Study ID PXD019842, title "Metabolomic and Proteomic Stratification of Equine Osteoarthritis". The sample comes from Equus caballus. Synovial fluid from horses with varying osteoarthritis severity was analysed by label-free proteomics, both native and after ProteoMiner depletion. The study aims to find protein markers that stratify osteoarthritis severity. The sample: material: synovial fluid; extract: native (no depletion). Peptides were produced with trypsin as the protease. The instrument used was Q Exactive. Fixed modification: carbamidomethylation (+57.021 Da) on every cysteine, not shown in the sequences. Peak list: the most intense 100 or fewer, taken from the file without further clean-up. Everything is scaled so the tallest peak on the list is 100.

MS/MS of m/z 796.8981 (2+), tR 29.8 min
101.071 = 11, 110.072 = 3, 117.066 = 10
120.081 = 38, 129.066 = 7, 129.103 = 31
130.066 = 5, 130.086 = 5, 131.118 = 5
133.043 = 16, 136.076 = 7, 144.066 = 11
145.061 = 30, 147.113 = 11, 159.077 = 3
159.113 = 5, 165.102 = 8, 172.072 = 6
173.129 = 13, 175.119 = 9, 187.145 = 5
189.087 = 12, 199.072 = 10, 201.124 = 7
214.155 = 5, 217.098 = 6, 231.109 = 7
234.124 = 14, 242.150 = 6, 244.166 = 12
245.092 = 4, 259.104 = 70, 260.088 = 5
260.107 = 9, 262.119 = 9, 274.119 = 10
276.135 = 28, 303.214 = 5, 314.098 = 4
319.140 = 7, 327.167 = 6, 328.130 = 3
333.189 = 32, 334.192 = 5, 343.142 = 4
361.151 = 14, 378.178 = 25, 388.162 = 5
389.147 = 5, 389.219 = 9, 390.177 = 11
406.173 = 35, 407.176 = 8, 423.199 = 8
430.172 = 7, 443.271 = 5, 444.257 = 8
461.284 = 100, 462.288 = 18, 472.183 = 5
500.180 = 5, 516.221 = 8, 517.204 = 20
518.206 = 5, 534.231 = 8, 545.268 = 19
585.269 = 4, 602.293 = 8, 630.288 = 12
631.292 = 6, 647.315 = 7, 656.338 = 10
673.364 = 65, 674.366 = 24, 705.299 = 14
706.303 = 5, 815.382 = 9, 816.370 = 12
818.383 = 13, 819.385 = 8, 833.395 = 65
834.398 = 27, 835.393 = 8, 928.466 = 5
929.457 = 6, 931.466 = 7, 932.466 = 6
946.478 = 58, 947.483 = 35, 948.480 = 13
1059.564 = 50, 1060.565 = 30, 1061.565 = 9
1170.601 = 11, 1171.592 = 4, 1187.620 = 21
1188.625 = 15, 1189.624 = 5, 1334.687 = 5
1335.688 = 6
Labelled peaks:
147.113 y1
303.214 y2
461.284 y4
673.364 y6
833.395 y7
946.478 y8
1059.564 y9
1187.620 y10
1334.687 y11
145.061 b2
259.104 b3
406.173 b4
534.231 b5
647.315 b6
129.103 y1-H2O
130.086 y1-NH3
443.271 y4-H2O
444.257 y4-NH3
656.338 y6-NH3
815.382 y7-H2O
816.370 y7-NH3
928.466 y8-H2O
929.457 y8-NH3
1170.601 y10-NH3
388.162 b4-H2O
389.147 b4-NH3
516.221 b5-H2O
517.204 b5-NH3
630.288 b6-NH3
117.066 a2
231.109 a3
378.178 a4
159.077 internal GT
172.072 internal GN
214.155 internal QL-CO
234.124 internal NF-CO
242.150 internal QL
262.119 internal NF
276.135 internal FQ
319.140 internal GNF
389.219 internal FQL
390.177 internal NFQ
101.071 immonium Q
120.081 immonium F
133.043 immonium C(cam)
260.107 b3 13C
407.176 b4 13C
462.288 y4 13C
518.206 b5-NH3 13C
631.292 b6-NH3 13C
674.366 y6 13C
834.398 y7 13C
947.483 y8 13C
948.480 y8 13C2
1060.565 y9 13C
1061.565 y9 13C2
1188.625 y10 13C
1189.624 y10 13C2
1335.688 y11 13C
ID: SGNFQLLCPDGTRK (prob. 0.99)
Modified residues: only the fixed ones
Elemental formula: C67H109N21O22S
Theoretical neutral mass: 1591.7777 Da
Share of listed intensity explained: 77%
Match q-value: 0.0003